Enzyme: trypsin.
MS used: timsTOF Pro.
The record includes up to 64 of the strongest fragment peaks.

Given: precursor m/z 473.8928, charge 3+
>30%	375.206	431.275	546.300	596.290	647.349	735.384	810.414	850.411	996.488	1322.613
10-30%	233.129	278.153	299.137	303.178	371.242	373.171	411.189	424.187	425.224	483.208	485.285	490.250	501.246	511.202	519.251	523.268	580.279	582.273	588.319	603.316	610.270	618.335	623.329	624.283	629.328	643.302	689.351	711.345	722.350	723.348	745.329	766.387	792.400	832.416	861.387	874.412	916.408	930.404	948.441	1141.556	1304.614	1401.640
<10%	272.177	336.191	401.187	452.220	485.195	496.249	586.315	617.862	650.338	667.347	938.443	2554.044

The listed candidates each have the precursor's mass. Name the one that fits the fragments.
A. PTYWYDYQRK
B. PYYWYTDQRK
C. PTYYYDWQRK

Pick B, PYYWYTDQRK. A count of matched b and y ions gives 2 for A, 9 for B and 2 for C.

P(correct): 99%
Peak assignments: 810.414 is y(6), 647.349 is y(5), 431.275 is y(3), 546.300 is y(4), 996.488 is y(7), 1322.613 is y(9), 424.187 is b(3), 1141.556 is y(8)-H2O, 580.279 is y(8)(2+), 1304.614 is y(9)-H2O, 610.270 is b(4), 233.129 is a(2), 629.328 is y(5)-H2O, 582.273 is a(4), 792.400 is y(6)-H2O, 501.246 is int(TDQR)